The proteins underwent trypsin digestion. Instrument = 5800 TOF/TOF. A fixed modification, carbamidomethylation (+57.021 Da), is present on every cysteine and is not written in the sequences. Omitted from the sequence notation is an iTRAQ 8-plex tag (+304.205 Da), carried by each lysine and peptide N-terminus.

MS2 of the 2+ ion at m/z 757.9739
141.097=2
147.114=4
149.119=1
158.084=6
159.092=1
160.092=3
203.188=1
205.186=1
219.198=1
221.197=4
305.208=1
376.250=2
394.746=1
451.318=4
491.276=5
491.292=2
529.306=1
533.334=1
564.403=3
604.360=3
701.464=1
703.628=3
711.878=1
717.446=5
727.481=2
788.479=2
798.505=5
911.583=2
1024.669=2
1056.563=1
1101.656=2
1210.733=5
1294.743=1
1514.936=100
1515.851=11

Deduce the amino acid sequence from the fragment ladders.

The precursor ion at m/z 757.9739 carries charge 2+, so its neutral mass is 1513.933 Da.

y ions, from the C-terminus, starting at water plus a proton (19.018):
y1 451.318: +432.300 = K(+304.21)
y2 564.403: +113.085 = L/I
y4 798.505: +234.102 = a gap that could be A + Y, or F + S, or H + P
y5 911.583: +113.078 = L/I
y6 1024.669: +113.086 = L/I
From the final y ion to the whole peptide (MH+): 490.27 = a gap that could be W, or A + D, or E + G, after taking off the terminal +304.21

From a start of one proton (1.007), the b ions read from the N-terminal end:
b1 376.250: +375.243 = A with the terminal +304.21
b2 491.276: +115.026 = D
b3 604.360: +113.084 = L/I
b4 717.446: +113.086 = L/I
b5 788.479: +71.033 = A
MH+ less water exceeds the last b ion by 708.45, corresponding to an unassigned stretch

Across the two ladders, b 788.479 to the complement of y 564.403: 163.07 = Y

ADLIAYLK is the matched peptide, and its calculated mass is 1513.933 Da. The mass differences alone cannot distinguish L from I.

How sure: 99%
Peak identities: 376.250 (b1), 451.318 (y1), 491.276 (b2), 564.403 (y2), 604.360 (b3), 717.446 (b4), 788.479 (b5), 798.505 (y4), 911.583 (y5), 1024.669 (y6), 1514.936 (precursor)